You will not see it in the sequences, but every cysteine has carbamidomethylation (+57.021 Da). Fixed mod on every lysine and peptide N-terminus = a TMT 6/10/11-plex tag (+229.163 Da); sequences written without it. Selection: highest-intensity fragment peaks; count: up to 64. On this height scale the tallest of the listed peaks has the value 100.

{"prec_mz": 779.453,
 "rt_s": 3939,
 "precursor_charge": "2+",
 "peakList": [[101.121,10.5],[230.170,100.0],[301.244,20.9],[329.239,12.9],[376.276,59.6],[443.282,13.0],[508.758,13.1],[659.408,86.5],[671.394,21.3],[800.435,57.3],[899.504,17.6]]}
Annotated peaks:
376.28,y1
659.41,y3
329.24,b1
443.28,b2
671.39,b4
800.44,b5
899.50,b6
301.24,a1
230.17,whole tag
Shortlist:
1. VNIDEVPWK, very high, 99%
Monoisotopic mass: 1556.8968 Da; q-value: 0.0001; Species: Danio rerio; Observed mass: 1556.891 Da

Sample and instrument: Sampled organism(s): Danio rerio. Zebrafish were exposed for 21 days to the aromatase inhibitor fadrozole at 0, 0.1, 1 and 10 µg/L in a fish short-term reproduction assay to link aromatase inhibition with reproductive effects. Liver and gonad proteomes of each sex were quantified by TMT-6plex, with the dose groups and replicates pooled into one multiplexed run per tissue. Sample details: material: liver; time: 21 days exposure. Proteins were cut into peptides with trypsin. Instrument: Q Exactive.